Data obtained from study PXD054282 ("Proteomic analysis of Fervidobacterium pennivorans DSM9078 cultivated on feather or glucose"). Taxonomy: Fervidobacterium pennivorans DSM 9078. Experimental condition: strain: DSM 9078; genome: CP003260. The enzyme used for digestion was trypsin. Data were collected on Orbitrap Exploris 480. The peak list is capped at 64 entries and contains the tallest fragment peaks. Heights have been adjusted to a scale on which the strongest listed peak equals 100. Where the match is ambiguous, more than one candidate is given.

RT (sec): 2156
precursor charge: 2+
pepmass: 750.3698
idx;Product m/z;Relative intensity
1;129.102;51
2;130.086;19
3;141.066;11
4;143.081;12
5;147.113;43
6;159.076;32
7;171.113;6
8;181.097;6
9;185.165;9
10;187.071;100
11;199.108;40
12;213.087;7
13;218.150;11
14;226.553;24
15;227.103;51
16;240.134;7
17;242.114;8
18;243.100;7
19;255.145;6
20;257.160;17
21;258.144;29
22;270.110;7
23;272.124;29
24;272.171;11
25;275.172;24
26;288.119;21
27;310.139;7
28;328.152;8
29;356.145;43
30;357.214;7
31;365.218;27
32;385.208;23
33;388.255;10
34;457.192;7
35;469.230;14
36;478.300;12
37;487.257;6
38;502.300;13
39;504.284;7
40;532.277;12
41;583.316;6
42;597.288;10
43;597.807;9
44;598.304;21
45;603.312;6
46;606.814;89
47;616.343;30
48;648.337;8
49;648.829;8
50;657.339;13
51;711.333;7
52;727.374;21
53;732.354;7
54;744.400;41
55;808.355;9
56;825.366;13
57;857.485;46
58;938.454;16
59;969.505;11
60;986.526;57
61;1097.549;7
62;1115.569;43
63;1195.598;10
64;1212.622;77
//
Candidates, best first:
1) GETPEELQNNIQK (prob. 0.99)
Modifications: none | Error: -0.9 ppm | Protein match: Peptidase family protein (Ferpe_1936, H9UEP2) | Residues: 110-122 | Organism: Fervidobacterium pennivorans | Stretches of unproven order: G1-E2
Ions assigned:
ion	m/z
y(1)-H2O	129.102
y(1)-NH3	130.086
y(1)	147.113
a(2)	159.076
TP-CO internal	171.113
TP-H2O internal	181.097
b(2)	187.071
TP internal	199.108
PE internal	227.103
y(2)-H2O	257.160
y(2)-NH3	258.144
b(3)-H2O	270.110
y(2)	275.172
b(3)	288.119
ETP-H2O internal	310.139
ETP internal	328.152
PEE internal	356.145
y(3)	388.255
ETPE internal	457.192
PEEL internal	469.230
y(4)	502.300
PEELQ internal	597.288
y(10)-H2O^2	597.807
y(10)-NH3^2	598.304
y(10)^2	606.814
y(5)	616.343
y(11)-H2O^2	648.337
y(11)-NH3^2	648.829
y(11)^2	657.339
PEELQN internal	711.333
y(6)-NH3	727.374
y(6)	744.400
y(7)	857.485
y(8)-NH3	969.505
y(8)	986.526
y(9)-H2O	1097.549
y(9)	1115.569
y(10)-NH3	1195.598
y(10)	1212.622